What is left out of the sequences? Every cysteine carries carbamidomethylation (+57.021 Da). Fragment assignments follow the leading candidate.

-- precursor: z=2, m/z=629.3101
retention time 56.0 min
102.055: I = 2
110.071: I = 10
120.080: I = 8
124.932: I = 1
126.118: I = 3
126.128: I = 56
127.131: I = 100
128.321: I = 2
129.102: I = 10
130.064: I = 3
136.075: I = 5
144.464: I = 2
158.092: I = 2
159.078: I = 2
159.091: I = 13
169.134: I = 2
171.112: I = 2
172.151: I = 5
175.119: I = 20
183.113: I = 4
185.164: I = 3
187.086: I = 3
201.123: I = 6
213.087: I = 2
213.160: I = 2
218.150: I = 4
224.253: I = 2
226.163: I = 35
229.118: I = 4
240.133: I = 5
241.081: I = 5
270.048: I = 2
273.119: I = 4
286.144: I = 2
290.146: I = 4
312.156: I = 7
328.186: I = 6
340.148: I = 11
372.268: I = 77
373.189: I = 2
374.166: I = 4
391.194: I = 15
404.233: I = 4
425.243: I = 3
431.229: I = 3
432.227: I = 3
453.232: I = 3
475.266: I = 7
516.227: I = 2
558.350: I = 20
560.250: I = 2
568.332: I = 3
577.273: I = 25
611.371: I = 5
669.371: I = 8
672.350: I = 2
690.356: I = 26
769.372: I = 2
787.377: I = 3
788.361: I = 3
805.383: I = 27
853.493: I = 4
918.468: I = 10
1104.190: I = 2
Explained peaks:
| m/z | ion |
|---|---|
| 805.383 | y6 |
| 690.356 | y5 |
| 577.273 | y4 |
| 175.119 | y1 |
| 391.194 | y3 |
| 159.091 | imm(W) |
| 340.148 | b3 |
| 918.468 | y7 |
| 312.156 | a3 |
| 328.186 | int VLD |
| 241.081 | b2 |
| 273.119 | y2-NH3 |
| 290.146 | y2 |
| 374.166 | y3-NH3 |
| 453.232 | b4 |
| 788.361 | y6-NH3 |
| 787.377 | y6-H2O |
| 560.250 | y4-NH3 |
| 213.087 | a2 |
| 158.092 | y1-NH3 |
| 672.350 | y5-H2O |
| 102.055 | imm(E) |
Best hit: (-17.03)-QEVLDLWTDR - 99%
Modified residues: cyclisation to pyroglutamate on the N-terminus
Formula: C56H84N14O19
Calculated mass: 1256.6037 Da
Precursor error: +1.5 ppm
Explained intensity: 32%
Bond coverage: 8 of 9
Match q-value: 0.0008
Protein's organism: Actinosynnema pretiosum
Neutral mass: 1256.606 Da

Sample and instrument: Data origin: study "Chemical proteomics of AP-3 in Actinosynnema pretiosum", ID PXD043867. This one is from Actinosynnema pretiosum. The sample: strain: ATCC 31280; material: mycelium cell lysate; genotype: wild type; extract: photoaffinity probe pull-down, streptavidin enrichment; tmt mix: dead-YNE control probe (126) and QG-YNE AP-3 probe (127). Digestion of the proteins employed trypsin. The fragmentation method was HCD, and the measurements were made on Orbitrap Fusion Lumos.